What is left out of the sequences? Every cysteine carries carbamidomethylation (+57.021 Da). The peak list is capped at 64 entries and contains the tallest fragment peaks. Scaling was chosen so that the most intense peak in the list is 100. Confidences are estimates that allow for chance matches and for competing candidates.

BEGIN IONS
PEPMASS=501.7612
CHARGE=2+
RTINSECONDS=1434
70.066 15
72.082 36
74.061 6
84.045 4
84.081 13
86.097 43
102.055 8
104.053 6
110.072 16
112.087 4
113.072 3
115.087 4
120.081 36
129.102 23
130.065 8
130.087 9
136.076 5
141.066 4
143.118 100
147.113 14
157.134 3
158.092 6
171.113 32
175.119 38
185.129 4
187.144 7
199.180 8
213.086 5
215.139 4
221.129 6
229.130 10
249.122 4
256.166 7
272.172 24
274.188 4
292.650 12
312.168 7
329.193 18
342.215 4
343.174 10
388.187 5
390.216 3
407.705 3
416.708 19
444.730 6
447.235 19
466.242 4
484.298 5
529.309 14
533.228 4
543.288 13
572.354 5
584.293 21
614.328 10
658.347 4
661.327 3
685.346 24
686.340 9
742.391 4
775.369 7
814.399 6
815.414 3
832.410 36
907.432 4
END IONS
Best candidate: AVFTHGGWK [high, 99%]
Modified residues: none
Molecular formula: C48H67N13O11
Theoretical neutral mass: 1001.5083 Da
Precursor error: -0.5 ppm
Explained intensity: 56%
Backbone bonds with an ion: 7 of 8
Stretches of unproven order: G7-W8
Annotation:
immonium V: 72.08
immonium T: 74.06
immonium K-NH3: 84.08
immonium H: 110.07
immonium F: 120.08
y1-H2O: 129.10
y1-NH3: 130.09
a2: 143.12
y1: 147.11
b2: 171.11
internal FT-CO: 221.13
internal FT: 249.12
y5 2+: 292.65
y6 2+: 343.17
y3: 390.22
y7-H2O 2+: 407.71
y7 2+: 416.71
y4: 447.24
y8 2+: 466.24
y5: 584.29
y6: 685.35
y7-H2O: 814.40
y7: 832.41
Probable co-eluting peptide: RTVADAAGTESLPGR (3+, m/z 500.93): y1 175.12, y3 329.19, y5 529.31, b5 543.29, b6 614.33, y6 658.35

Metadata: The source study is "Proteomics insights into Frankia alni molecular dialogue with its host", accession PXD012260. The sample derives from Frankia alni ACN14a. Recorded for this sample: strain: ACN14a. Digestion was done with trypsin. Acquisition was done on Q Exactive.